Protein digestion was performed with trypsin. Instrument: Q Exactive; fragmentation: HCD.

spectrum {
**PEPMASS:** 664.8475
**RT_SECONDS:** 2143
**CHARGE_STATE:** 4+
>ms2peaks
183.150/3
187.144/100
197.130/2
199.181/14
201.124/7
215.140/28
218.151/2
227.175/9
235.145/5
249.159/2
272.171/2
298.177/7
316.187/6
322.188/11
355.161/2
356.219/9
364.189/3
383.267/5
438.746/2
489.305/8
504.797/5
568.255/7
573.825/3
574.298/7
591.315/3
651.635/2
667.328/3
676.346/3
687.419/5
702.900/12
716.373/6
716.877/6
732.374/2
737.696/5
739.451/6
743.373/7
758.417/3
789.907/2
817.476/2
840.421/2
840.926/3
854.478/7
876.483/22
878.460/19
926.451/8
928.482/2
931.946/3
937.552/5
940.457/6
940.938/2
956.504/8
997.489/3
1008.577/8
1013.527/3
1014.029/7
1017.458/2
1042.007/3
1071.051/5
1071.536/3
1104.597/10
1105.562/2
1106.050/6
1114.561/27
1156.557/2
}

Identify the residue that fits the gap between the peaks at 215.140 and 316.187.
The gap amounts to 101.047; the matching residue is threonine (T) at residue mass 101.048.

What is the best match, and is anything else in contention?
* TLTISDNGVGMTRDEVIDHLGTIAK [0.99]

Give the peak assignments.
  187.14 a(2)
  197.13 b(2)-18
  201.12 y(2)-17
  215.14 b(2)
  218.15 y(2)
  298.18 b(3)-18
  316.19 b(3)
  489.31 y(5)
  739.45 y(7)
  743.37 y(21)^3+
  854.48 y(8)
  878.46 y(16)^2+
  956.50 y(18)^2+
  1013.53 y(19)^2+
  1014.03 y(19)^2+ M+1
  1105.56 y(21)-18^2+
  1106.05 y(21)-17^2+
  1114.56 y(21)^2+

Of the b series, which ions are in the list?
b2 and b3.

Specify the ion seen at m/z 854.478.
That's y(8) at m/z 854.478, in other words the last 8 residues (DHLGTIAK), charge 1+.

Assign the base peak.
The ion at m/z 187.144 is a(2), corresponding to the first 2 residues (TL), charge 1+, minus CO.